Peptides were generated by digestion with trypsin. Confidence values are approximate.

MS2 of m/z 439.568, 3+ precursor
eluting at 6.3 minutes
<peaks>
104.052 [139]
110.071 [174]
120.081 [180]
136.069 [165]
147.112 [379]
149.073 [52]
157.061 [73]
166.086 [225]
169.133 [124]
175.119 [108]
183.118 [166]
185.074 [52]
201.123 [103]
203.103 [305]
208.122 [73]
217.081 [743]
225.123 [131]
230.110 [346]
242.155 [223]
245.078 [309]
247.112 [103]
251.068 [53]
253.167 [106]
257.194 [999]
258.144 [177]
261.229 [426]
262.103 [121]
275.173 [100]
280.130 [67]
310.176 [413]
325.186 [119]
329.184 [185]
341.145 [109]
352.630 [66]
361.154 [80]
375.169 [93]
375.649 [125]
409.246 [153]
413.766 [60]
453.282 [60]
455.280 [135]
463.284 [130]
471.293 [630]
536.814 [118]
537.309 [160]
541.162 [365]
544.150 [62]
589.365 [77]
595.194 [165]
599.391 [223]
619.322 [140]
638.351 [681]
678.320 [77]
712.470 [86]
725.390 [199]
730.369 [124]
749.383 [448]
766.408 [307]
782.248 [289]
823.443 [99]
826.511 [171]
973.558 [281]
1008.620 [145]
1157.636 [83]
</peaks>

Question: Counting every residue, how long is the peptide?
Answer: Residues: 11.

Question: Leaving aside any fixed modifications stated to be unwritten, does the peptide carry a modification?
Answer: Affirmative: oxidation on M4.

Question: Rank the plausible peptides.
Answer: DEVM[Oxidation]NIKPVQK (prob. 0.99)

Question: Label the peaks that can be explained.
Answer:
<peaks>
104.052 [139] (imm(M))
110.071 [174] (unassigned)
120.081 [180] (unassigned)
136.069 [165] (unassigned)
147.112 [379] (y(1))
149.073 [52] (unassigned)
157.061 [73] (unassigned)
166.086 [225] (unassigned)
169.133 [124] (unassigned)
175.119 [108] (unassigned)
183.118 [166] (unassigned)
185.074 [52] (unassigned)
201.123 [103] (unassigned)
203.103 [305] (unassigned)
208.122 [73] (unassigned)
217.081 [743] (a(2))
225.123 [131] (unassigned)
230.110 [346] (unassigned)
242.155 [223] (unassigned)
245.078 [309] (b(2))
247.112 [103] (unassigned)
251.068 [53] (unassigned)
253.167 [106] (unassigned)
257.194 [999] (unassigned)
258.144 [177] (y(2)-NH3)
261.229 [426] (unassigned)
262.103 [121] (unassigned)
275.173 [100] (y(2))
280.130 [67] (unassigned)
310.176 [413] (unassigned)
325.186 [119] (y(8)(3+))
329.184 [185] (unassigned)
341.145 [109] (unassigned)
352.630 [66] (unassigned)
361.154 [80] (VM[Oxidation]N internal)
375.169 [93] (M[Oxidation]NI internal)
375.649 [125] (unassigned)
409.246 [153] (unassigned)
413.766 [60] (y(7)(2+))
453.282 [60] (y(4)-H2O)
455.280 [135] (unassigned)
463.284 [130] (unassigned)
471.293 [630] (y(4))
536.814 [118] (y(9)(2+))
537.309 [160] (unassigned)
541.162 [365] (unassigned)
544.150 [62] (unassigned)
589.365 [77] (unassigned)
595.194 [165] (unassigned)
599.391 [223] (y(5))
619.322 [140] (unassigned)
638.351 [681] (unassigned)
678.320 [77] (unassigned)
712.470 [86] (y(6))
725.390 [199] (unassigned)
730.369 [124] (unassigned)
749.383 [448] (unassigned)
766.408 [307] (unassigned)
782.248 [289] (unassigned)
823.443 [99] (unassigned)
826.511 [171] (y(7))
973.558 [281] (y(8))
1008.620 [145] (y(9)-CH4SO)
1157.636 [83] (unassigned)
</peaks>